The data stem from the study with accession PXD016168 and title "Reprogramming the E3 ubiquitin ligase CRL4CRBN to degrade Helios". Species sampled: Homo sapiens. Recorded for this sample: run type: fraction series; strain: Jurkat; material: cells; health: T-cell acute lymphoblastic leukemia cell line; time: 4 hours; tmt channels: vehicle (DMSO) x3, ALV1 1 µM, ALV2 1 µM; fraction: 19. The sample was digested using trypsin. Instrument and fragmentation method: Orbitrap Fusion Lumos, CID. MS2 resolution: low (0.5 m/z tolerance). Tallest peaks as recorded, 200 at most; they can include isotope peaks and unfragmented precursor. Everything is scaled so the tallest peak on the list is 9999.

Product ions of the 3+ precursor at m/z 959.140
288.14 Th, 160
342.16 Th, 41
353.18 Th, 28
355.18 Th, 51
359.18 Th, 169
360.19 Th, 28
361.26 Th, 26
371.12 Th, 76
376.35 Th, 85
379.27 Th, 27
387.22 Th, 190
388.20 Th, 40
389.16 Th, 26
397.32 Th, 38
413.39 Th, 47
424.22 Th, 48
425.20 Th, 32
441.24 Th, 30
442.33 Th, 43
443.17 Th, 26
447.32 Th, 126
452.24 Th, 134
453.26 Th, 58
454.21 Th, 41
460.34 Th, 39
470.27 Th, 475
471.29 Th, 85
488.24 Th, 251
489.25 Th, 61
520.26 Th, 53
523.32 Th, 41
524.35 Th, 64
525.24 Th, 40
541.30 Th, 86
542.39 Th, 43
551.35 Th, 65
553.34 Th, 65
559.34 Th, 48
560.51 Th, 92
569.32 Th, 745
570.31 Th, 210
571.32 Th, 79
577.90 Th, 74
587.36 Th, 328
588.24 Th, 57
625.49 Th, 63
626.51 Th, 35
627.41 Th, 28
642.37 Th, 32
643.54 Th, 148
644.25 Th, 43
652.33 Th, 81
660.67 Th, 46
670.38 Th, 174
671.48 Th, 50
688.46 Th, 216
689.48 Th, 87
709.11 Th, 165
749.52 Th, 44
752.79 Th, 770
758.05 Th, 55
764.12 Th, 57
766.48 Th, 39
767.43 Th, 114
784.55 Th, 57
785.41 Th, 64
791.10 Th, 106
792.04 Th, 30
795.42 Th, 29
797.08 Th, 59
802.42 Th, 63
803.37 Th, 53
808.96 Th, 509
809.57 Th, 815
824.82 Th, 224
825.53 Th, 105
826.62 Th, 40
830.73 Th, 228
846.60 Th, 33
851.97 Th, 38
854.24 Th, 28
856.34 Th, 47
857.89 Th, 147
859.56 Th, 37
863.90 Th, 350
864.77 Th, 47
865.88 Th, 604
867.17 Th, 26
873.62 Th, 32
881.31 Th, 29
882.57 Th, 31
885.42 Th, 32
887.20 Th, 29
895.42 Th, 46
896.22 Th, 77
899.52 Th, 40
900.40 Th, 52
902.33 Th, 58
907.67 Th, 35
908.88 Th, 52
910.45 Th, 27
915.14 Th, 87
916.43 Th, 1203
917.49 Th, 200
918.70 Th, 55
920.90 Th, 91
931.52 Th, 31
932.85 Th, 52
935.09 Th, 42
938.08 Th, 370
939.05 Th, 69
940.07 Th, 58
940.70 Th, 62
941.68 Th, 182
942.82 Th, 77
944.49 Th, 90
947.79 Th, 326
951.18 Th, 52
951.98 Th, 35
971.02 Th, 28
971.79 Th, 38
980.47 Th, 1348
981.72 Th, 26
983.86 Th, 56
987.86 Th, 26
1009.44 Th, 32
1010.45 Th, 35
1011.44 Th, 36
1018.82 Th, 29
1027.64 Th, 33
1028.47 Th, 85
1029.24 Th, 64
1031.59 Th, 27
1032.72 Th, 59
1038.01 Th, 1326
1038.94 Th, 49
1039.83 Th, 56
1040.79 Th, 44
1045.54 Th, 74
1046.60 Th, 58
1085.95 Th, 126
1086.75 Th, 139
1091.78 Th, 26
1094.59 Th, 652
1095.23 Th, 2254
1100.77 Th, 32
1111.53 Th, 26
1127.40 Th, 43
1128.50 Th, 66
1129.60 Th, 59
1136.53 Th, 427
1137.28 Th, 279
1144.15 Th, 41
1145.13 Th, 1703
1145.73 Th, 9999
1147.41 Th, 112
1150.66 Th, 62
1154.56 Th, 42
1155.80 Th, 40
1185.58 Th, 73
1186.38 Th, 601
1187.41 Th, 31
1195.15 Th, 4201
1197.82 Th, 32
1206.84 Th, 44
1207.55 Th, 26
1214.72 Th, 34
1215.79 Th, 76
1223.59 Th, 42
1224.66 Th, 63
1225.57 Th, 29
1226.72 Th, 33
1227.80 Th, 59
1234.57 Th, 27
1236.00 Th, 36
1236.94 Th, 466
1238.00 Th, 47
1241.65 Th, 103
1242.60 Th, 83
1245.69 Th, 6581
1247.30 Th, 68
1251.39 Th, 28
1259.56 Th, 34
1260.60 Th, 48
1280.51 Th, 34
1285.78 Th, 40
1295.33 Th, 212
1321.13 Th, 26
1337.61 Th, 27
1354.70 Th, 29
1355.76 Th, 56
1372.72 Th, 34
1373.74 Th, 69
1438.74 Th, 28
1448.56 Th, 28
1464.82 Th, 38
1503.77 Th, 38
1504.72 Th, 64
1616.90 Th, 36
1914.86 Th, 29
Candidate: DGDVTVTNDGATILSMMDVDHQIAK[+229.1629] [secure, 99%]
Calculated mass: 2874.3942 Da
Taxon: Homo sapiens
Measured neutral mass: 2874.398 Da
Annotation: 470.27 [b(5)-H2O]; 471.29 [b(5)-H2O M+1]; 488.24 [b(5)]; 489.25 [b(5) M+1]; 569.32 [b(6)-H2O]; 570.31 [b(6)-H2O M+1]; 587.36 [b(6)]; 588.24 [b(6) M+1]; 808.96 [y(12)++]; 830.73 [y(21)+++]; 865.88 [y(13)++]; 916.43 [y(14)++]; 980.47 [y(16)++]; 1038.01 [y(17)++]; 1145.13 [y(19)++]